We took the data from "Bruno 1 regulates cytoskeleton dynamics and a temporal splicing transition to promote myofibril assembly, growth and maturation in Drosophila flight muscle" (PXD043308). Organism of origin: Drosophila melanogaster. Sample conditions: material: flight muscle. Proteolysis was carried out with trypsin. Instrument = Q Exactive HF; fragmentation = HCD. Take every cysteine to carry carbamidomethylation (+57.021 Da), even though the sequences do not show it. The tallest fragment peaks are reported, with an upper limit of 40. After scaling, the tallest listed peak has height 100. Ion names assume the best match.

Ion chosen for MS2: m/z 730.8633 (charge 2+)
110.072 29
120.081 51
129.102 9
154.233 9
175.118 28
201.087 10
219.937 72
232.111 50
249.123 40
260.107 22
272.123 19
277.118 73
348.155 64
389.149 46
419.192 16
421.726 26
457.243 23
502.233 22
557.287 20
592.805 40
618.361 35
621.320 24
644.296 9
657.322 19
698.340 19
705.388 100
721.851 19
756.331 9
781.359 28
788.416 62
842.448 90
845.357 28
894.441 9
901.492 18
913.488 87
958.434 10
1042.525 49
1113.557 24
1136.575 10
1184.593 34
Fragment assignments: 705.388 = y7 | 842.448 = y8 | 913.488 = y9 | 277.118 = b2 | 348.155 = b3 | 120.081 = immonium F | 1042.525 = y10 | 592.805 = y12²⁺ | 249.123 = a2 | 618.361 = y6 | 1184.593 = y12 | 110.072 = immonium H | 175.118 = y1 | 421.726 = y8²⁺ | 1113.557 = y11 | 457.243 = y9²⁺ | 557.287 = y11²⁺ | 721.851 = prec-H2O²⁺ | 272.123 = int. EAA | 657.322 = y13²⁺ | 419.192 = b4 | 201.087 = int. EA | 756.331 = b7
Possible peptides:
1. FEAAEAHSSGLVSR	confident, 99%
Mods: none
Intensity explained: 67%
Bond coverage: 9 of 13
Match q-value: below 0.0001
Protein: Delta(3,5)-Delta(2,4)-dienoyl-CoA isomerase, mitochondrial (Dmel\CG9577, Q9W5W8)